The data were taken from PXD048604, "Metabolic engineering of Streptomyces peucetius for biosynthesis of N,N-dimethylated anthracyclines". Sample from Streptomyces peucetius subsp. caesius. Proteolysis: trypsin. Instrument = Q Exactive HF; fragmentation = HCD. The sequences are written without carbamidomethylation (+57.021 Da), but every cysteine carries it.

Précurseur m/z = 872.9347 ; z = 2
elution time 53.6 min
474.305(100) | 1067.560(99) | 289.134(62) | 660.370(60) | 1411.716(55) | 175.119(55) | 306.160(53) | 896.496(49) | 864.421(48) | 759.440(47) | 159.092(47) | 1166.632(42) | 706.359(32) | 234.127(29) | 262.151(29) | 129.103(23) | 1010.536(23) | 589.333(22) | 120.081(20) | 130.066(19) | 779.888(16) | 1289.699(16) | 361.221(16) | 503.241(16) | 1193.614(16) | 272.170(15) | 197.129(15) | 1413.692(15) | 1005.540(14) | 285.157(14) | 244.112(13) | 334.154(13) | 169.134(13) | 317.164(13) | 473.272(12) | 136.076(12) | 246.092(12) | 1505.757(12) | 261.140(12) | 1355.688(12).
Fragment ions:
120.081 → Imm-F
159.092 → Imm-W
175.119 → y1
246.092 → GGM internal
262.151 → y2
306.160 → a2
334.154 → b2
361.221 → y3
474.305 → y4
589.333 → y5
660.370 → y6
706.359 → y14^2
759.440 → y7
779.888 → y15^2
864.421 → precursor-NH3^2
896.496 → y8
1010.536 → y9
1067.560 → y10
1166.632 → y11
1411.716 → y14
Matches:
1. WFGGMVGNHVADLVSR (very strong, 99%)
PTMs: none; Elemental formula: C78H117N23O21S; Theoretical neutral mass: 1743.8515 Da; Mass error: +1.9 ppm; Explained intensity: 70%; Protein match: TIGR03842 family LLM class F420-dependent oxidoreductase (OGH68_30790, A0ABY6IHN0); Protein's organism: Streptomyces peucetius; Measured neutral mass: 1743.855 Da; Residues the ladder does not order: G3-M5